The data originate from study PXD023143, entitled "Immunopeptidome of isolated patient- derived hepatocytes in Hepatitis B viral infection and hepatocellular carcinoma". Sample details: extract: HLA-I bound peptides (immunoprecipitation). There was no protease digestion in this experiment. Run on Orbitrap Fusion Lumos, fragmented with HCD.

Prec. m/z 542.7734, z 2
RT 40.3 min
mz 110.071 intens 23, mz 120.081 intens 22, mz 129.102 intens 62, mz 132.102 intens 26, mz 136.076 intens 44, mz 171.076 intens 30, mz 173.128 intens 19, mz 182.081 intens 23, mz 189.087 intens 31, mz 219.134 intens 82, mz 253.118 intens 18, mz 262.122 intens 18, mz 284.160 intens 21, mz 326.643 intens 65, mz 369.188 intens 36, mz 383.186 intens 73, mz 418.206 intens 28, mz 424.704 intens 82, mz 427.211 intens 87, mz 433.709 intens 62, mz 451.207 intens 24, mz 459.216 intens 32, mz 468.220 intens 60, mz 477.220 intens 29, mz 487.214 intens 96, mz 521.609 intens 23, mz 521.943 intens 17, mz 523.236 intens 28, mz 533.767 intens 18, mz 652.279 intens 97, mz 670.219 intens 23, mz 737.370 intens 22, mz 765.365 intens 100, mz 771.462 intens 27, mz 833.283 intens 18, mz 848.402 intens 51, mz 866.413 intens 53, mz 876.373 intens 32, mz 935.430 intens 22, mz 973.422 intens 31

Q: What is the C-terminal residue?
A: Leucine or isoleucine (L/I)

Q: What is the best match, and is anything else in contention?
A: HRNDELTSL
Chance of being right: 0.99

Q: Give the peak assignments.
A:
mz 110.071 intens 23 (H immonium), mz 120.081 intens 22 (?), mz 129.102 intens 62 (?), mz 132.102 intens 26 (y1), mz 136.076 intens 44 (?), mz 171.076 intens 30 (internal TS-18), mz 173.128 intens 19 (?), mz 182.081 intens 23 (?), mz 189.087 intens 31 (internal TS), mz 219.134 intens 82 (y2), mz 253.118 intens 18 (b4-18^2), mz 262.122 intens 18 (b4^2), mz 284.160 intens 21 (?), mz 326.643 intens 65 (b5^2), mz 369.188 intens 36 (?), mz 383.186 intens 73 (b6^2), mz 418.206 intens 28 (?), mz 424.704 intens 82 (b7-18^2), mz 427.211 intens 87 (?), mz 433.709 intens 62 (b7^2), mz 451.207 intens 24 (?), mz 459.216 intens 32 (?), mz 468.220 intens 60 (b8-18^2), mz 477.220 intens 29 (b8^2), mz 487.214 intens 96 (?), mz 521.609 intens 23 (?), mz 521.943 intens 17 (?), mz 523.236 intens 28 (b4), mz 533.767 intens 18 (parent-18^2), mz 652.279 intens 97 (b5), mz 670.219 intens 23 (?), mz 737.370 intens 22 (a6), mz 765.365 intens 100 (b6), mz 771.462 intens 27 (?), mz 833.283 intens 18 (?), mz 848.402 intens 51 (b7-18), mz 866.413 intens 53 (b7), mz 876.373 intens 32 (?), mz 935.430 intens 22 (b8-18), mz 973.422 intens 31 (?)

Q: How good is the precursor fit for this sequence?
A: The calculated m/z equals 542.7727; accordingly, the error equals +1.3 ppm.